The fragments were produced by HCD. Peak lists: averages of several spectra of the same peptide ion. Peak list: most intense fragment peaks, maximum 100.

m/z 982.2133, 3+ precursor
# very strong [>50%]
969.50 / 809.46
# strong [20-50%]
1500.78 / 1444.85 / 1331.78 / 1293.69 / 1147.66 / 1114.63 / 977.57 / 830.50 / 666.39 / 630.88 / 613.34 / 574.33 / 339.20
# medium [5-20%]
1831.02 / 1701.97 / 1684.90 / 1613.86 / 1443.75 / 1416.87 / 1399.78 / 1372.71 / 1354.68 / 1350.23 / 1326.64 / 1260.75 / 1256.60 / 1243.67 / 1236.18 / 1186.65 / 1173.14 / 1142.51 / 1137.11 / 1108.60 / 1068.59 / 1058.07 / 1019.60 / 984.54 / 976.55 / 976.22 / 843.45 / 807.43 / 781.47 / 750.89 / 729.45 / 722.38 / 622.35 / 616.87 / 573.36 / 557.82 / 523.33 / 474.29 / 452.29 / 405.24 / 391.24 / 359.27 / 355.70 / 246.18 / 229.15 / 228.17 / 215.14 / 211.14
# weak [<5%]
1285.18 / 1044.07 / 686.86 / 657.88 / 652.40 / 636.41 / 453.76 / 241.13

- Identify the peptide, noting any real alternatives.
  1. TRLGANPVPLQLAIGAEEHFTGVVDLVK | 99%

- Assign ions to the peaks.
  246.18 y2 | 359.27 y3 | 474.29 y4 | 573.36 y5 | 729.45 y7 | 830.50 y8 | 977.57 y9 | 1114.63 y10 | 557.82 y10++ | 1243.67 y11 | 1372.71 y12 | 686.86 y12++ | 1443.75 y13 | 722.38 y13++ | 1500.78 y14 | 750.89 y14++ | 1613.86 y15 | 807.43 y15++ | 1684.90 y16 | 1068.59 y20++ | 613.34 b6 | 355.70 b7++ | 809.46 b8 | 405.24 b8++ | 453.76 b9++ | 1019.60 b10 | 1147.66 b11 | 574.33 b11++ | 1260.75 b12 | 630.88 b12++ | 1331.78 b13 | 666.39 b13++ | 1701.97 b17 | 1831.02 b18 | 984.54 b19++ | 1058.07 b20++ | 1108.60 b21++ | 1137.11 b22++ | 1186.65 b23++ | 1236.18 b24++ | 1293.69 b25++ | 1350.23 b26++ | 1399.78 b27++ | 228.17 y2-H2O | 229.15 y2-NH3 | 241.13 b2-NH3 | 657.88 b13-NH3++ | 1285.18 b25-NH3++ | 781.47 a8 | 976.22 parent-H2O+++ | 976.55 parent-NH3+++ | 211.14 PL internal | 339.20 PLQ internal | 452.29 PLQL internal | 523.33 PLQLA internal | 636.41 PLQLAI internal